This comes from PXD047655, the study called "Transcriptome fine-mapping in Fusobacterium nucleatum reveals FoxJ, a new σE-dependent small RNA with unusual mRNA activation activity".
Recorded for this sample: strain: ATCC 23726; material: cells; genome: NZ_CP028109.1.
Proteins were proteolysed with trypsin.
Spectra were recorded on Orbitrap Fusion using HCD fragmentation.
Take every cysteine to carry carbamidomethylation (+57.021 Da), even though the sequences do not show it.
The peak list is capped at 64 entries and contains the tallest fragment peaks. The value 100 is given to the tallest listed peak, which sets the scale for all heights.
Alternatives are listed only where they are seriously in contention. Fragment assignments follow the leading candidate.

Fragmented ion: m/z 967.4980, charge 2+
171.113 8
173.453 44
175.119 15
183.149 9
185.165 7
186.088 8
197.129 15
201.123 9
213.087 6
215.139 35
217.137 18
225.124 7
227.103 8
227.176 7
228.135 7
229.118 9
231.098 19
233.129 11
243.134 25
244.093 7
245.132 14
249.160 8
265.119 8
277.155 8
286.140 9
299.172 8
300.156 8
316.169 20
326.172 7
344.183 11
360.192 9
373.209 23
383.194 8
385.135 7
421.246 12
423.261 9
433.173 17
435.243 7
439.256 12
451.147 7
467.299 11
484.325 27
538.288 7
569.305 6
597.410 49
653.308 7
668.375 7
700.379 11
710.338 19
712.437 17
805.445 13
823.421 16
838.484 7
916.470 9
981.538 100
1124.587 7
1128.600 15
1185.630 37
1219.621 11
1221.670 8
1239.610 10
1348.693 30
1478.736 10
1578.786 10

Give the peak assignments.
- 175.119: y1 +R
- 484.325: y4 +PVI
- 597.410: y5 +I
- 712.437: y6 +D
- 981.538: y9 +PGD
- 1128.600: y10 +F
- 1185.630: y11 +G
- 1348.693: y12 +Y
- 1578.786: y14 +TE
- 243.134: b2 +EL
- 467.299: y4-NH3
- 225.124: b2-H2O
- 439.256: b4-H2O
- 215.139: a2
- 197.129: int PV
- 201.123: int DI-CO
- 213.087: int TE-H2O
- 227.176: int LL
- 229.118: int DI
- 231.098: int TE
- 326.172: int DIP
- 344.183: int LTE
- 385.135: int PGDD

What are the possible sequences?
ELLTEYGFPGDDIPVIR
Match confidence: 99%

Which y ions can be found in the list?
y1, y4, y5, y6, y9, y10, y11, y12 and y14.

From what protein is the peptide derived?
Elongation factor Tu (tuf, Q8R603), residues 156 to 172.